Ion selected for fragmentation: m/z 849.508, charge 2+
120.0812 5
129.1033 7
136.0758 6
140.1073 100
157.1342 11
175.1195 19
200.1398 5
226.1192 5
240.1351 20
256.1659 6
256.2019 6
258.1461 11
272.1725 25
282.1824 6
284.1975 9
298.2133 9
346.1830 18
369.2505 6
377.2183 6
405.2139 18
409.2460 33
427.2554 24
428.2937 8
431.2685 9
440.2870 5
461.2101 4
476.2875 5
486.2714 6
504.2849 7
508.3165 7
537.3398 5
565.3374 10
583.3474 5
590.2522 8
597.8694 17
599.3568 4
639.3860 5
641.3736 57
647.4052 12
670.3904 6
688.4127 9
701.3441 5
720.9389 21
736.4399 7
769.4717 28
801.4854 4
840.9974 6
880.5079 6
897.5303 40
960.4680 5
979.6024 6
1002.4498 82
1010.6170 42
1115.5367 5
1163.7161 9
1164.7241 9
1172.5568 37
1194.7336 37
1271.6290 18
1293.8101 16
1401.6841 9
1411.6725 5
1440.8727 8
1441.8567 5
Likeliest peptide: ASVFVK(prop)LQKPNAAIR
Match probability: 0.90
PTMs: propionylation on K6; Calculated monoisotopic mass: 1696.9988 Da; Explained intensity: 47%; Backbone bonds with an ion: 9 of 14; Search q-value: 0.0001
Fragment ions:
175.1195 y1
641.3736 y6
769.4717 y7
897.5303 y8
1010.6170 y9
1194.7336 y10
597.8694 y10++
1293.8101 y11
647.4052 y11++
1440.8727 y12
720.9389 y12++
258.1461 b3
405.2139 b4
504.2849 b5
688.4127 b6
801.4854 b7
670.3904 b12++
880.5079 y8-NH3
240.1351 b3-H2O
486.2714 b5-H2O
377.2183 a4
476.2875 a5
840.9974 prec-NH3++
256.1659 int(AAI)
256.2019 int(VK(prop)-CO)
284.1975 int(VK(prop))
298.2133 int(K(prop)L)
431.2685 int(FVK(prop))
120.0812 imm(F)

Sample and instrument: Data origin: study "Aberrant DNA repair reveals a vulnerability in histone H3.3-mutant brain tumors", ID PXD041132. The sample analysed here came from Homo sapiens. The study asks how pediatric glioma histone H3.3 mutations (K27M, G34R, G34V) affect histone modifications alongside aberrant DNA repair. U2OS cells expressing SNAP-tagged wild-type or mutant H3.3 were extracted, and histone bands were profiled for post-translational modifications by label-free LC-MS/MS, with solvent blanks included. Recorded for this sample: strain: U2OS; material: cells (histone gel bands from total extract). Enzymatic digestion was performed using trypsin. Fragmentation was carried out by HCD, with Q Exactive HF as the instrument.